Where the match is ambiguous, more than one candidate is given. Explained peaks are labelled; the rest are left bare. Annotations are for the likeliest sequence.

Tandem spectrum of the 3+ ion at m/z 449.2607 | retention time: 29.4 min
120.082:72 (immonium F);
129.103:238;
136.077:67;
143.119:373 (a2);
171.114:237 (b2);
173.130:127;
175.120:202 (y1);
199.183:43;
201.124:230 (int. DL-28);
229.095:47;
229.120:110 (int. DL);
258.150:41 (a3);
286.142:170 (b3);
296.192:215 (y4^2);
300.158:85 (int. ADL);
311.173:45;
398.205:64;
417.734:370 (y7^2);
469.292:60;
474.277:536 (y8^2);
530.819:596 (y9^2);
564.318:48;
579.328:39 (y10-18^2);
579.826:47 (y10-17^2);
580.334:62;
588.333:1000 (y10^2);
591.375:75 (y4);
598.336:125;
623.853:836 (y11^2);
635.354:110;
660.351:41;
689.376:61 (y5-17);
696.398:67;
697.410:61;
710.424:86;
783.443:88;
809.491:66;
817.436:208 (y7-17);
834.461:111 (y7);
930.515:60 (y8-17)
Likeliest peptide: VADLLGADFLRR
Estimated probability: 99%
Lower-ranked matches: none in contention
Elemental formula: C60H100N18O17 | Intensity explained: 80% | From protein: Protein MutL (DEACI_0851, A0A8S0W6W6) | Location: 310-321 | Species: Acididesulfobacillus acetoxydans

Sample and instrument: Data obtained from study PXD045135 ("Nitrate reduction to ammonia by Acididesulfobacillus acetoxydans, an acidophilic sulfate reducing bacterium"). Species of origin: Acididesulfobacillus acetoxydans. Experimental condition: strain: DSM 29876; material: cells; medium: anoxic basal medium with glycerol and yeast extract; time: mid-exponential phase; treatment: nitrate as electron acceptor (20 mM nitrate). Peptides were produced with trypsin as the protease. Measured on Orbitrap Exploris 480 (HCD).